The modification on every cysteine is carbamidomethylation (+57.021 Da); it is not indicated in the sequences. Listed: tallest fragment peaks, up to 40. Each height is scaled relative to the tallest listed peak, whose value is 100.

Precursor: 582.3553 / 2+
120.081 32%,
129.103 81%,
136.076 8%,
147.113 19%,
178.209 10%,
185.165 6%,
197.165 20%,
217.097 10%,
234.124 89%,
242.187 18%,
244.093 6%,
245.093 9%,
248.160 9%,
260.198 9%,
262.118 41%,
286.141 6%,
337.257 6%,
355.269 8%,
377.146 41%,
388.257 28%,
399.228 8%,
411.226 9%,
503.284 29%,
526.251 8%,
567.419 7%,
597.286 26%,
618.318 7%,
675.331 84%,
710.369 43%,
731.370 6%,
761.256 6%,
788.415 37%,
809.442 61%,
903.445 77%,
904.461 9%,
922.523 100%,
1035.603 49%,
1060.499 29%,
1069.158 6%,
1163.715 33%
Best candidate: KLIVIADYTK
Probability correct: 99%
Molecular formula: C55H94N12O15 | Calculated mass: 1162.6962 Da | Precursor mass error: -0.1 ppm | Matched intensity: 42% | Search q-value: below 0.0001 | Order not fixed by the main ion series: none
Ion assignments:
- y1-H2O, 129.10
- imm. Y, 136.08
- y1, 147.11
- b2, 242.19
- y2, 248.16
- b3-H2O, 337.26
- b3, 355.27
- y3, 411.23
- y4, 526.25
- b5, 567.42
- y5, 597.29
- y6, 710.37
- y7, 809.44
- y8, 922.52
- y9, 1035.60

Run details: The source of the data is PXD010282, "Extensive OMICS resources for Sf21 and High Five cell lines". Organisms in this study: Spodoptera frugiperda and Trichoplusia ni. Experimental condition: strain: High Five; material: cells; extract: tryptic peptides, high pH reversed-phase prefractionated; method: MaxQuant Andromeda peak list, HCD FTMS. The proteins underwent trypsin digestion. Peaks come from MaxQuant's processed lists, in which most multiply charged fragments are given as 1+.